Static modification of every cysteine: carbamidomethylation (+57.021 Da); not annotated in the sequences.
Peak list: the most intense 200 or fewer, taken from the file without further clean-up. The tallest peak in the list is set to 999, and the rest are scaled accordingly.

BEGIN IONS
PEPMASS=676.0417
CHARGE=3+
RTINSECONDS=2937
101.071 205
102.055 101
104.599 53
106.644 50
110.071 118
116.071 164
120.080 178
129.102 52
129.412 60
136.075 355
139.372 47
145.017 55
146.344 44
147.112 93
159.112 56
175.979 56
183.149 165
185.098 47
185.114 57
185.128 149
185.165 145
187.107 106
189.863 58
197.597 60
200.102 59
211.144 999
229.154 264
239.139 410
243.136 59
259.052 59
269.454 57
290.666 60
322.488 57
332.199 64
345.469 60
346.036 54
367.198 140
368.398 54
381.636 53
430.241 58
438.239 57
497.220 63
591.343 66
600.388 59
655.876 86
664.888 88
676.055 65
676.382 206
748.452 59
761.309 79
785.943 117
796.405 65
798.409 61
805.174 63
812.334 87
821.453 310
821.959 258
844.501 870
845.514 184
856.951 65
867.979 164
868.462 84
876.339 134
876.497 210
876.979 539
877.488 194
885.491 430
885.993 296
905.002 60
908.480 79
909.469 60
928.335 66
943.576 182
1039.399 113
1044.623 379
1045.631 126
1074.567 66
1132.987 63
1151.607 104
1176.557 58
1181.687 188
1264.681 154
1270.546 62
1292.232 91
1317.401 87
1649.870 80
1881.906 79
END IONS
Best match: [Acetyl]-TLQALEFHTVPFQLLAR [confident]
Monoisotopic mass: 2025.1047 Da
Precursor error: -0.7 ppm
Intensity explained: 53%
Bond coverage: 9 of 16
Protein: Galectin-3-binding protein (LGALS3BP, Q08380)
Position in protein: 377-393
Order not shown by the fragments: T1-L2, L5-E6, P11-F12, Q13-R17
Peak annotations: imm Q at 101.07; imm E at 102.06; imm H at 110.07; a1 at 116.07; imm F at 120.08; internal AL at 185.13; internal QA at 200.10; a2 at 229.15; b2-H2O at 239.14; internal LE at 243.14; b3-H2O at 367.20; b4-H2O at 438.24; y10^2 at 591.34; y5 at 600.39; y11-H2O^2 at 655.88; y11^2 at 664.89; y13^2 at 785.94; y14^2 at 821.45; y14^2 iso1 at 821.96; y7 at 844.50; y15-H2O^2 at 876.50; y15-NH3^2 at 876.98; y15-NH3^2 iso1 at 877.49; y15^2 at 885.49; y15^2 iso1 at 885.99; y8 at 943.58; y9 at 1044.62; y9 iso1 at 1045.63; y10 at 1181.69; b14-H2O at 1649.87

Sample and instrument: The sample is from Homo sapiens. Enzymatic digestion was performed using trypsin. Fragmentation used: HCD.